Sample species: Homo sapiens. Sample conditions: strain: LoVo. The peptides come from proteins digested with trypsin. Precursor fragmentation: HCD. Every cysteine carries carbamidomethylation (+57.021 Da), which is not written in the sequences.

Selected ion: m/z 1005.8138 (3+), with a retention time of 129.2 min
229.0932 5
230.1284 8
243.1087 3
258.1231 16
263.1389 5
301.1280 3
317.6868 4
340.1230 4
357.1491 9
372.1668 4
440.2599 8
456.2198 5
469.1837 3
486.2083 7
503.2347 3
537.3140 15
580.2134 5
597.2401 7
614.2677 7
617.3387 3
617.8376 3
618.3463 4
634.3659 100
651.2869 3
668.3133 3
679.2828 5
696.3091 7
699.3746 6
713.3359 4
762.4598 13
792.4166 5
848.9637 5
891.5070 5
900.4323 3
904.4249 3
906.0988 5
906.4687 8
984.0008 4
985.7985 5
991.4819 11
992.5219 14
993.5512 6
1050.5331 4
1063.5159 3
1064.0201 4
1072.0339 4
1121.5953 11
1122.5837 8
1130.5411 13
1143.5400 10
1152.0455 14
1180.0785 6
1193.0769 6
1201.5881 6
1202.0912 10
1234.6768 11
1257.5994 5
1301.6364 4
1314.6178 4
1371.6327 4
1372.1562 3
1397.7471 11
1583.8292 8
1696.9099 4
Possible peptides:
#1 AWNNQVCCK[+43.0058]DLWYLETEKPPPPAR - almost certain, 99%
Mods: carbamylation on K9
Calculated monoisotopic mass: 3014.4167 Da
Mass error: +0.9 ppm
Bonds covered: 17 of 23
Peak labels: 440.26 is y4, 537.31 is y5 +P, 634.37 is y6 +P, 317.69 is y6²⁺, 762.46 is y7 +K, 891.51 is y8 +E, 1121.60 is y10 +ET, 1234.68 is y11 +L, 617.84 is y11²⁺, 1397.75 is y12 +Y, 699.37 is y12²⁺, 1583.83 is y13 +W, 792.42 is y13²⁺, 1696.91 is y14 +L, 848.96 is y14²⁺, 906.47 is y15²⁺ +D, 1072.03 is y17²⁺ +CK[+43.0058], 1152.05 is y18²⁺ +C, 1201.59 is y19²⁺ +V, 258.12 is b2 +AW, 372.17 is b3 +N, 486.21 is b4 +N, 614.27 is b5 +Q, 713.34 is b6 +V, 617.34 is y6-NH3, 1063.52 is y17-NH3²⁺, 1143.54 is y18-NH3²⁺, 1193.08 is y19-NH3²⁺, 469.18 is b4-NH3, 597.24 is b5-NH3, 696.31 is b6-NH3, 230.13 is a2, 229.09 is internal NN, 243.11 is internal NQ, 301.13 is internal WN, 357.15 is internal NNQ, 456.22 is internal NNQV, 1064.02 is y17-NH3²⁺ iso1, 1202.09 is y19²⁺ iso1